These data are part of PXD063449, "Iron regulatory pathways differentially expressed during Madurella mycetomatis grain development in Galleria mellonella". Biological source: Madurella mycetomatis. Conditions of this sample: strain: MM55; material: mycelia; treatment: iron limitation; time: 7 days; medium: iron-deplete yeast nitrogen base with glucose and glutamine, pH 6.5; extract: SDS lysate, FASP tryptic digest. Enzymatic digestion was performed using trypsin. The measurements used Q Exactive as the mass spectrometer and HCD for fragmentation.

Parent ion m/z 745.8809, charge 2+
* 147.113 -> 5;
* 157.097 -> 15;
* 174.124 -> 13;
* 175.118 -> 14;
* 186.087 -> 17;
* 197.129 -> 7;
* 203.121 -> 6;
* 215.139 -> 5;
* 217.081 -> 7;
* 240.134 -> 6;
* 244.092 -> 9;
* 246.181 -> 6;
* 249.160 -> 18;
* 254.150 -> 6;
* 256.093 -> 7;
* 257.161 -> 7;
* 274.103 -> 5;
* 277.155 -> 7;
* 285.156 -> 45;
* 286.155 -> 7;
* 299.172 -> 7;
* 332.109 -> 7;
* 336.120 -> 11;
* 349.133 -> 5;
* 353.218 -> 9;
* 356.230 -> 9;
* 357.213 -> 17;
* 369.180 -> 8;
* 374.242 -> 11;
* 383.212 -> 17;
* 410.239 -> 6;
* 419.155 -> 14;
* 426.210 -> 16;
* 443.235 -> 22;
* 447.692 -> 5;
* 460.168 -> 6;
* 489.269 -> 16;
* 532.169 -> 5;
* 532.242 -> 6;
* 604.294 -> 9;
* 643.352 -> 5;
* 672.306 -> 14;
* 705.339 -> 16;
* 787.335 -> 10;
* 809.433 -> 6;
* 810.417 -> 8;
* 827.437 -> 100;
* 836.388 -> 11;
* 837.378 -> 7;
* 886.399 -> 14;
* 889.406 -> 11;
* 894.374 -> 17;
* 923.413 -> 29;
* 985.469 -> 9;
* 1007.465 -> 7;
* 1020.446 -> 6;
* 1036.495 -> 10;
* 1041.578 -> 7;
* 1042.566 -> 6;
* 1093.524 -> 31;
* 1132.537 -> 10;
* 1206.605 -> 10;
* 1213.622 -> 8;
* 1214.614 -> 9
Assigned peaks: 147.113 y(1) +K, 246.181 y(2) +V, 374.242 y(3) +Q, 489.269 y(4) +D, 604.294 y(5) +D, 705.339 y(6) +T, 836.388 y(7) +M, 923.413 y(8) +S, 1036.495 y(9) +L, 1093.524 y(10) +G, 1206.605 y(11) +L, 157.097 b(2) +VG, 285.156 b(3) +Q, 356.230 y(3)-H2O, 357.213 y(3)-NH3, 985.469 b(10)-NH3, 257.161 a(3), 299.172 internal GQL, 332.109 internal TDD, 460.168 internal TDDQ
Call: VGQLGLSMTDDQVK - high, 99%
Elemental formula: C62H107N17O23S
Monoisotopic mass: 1489.7446 Da
Explained intensity: 36%
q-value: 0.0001
From protein: homocitrate synthase (MMYC01_204791, A0A175W3F7)
Position in protein: 365-378
Residues the ladder does not order: V1-G2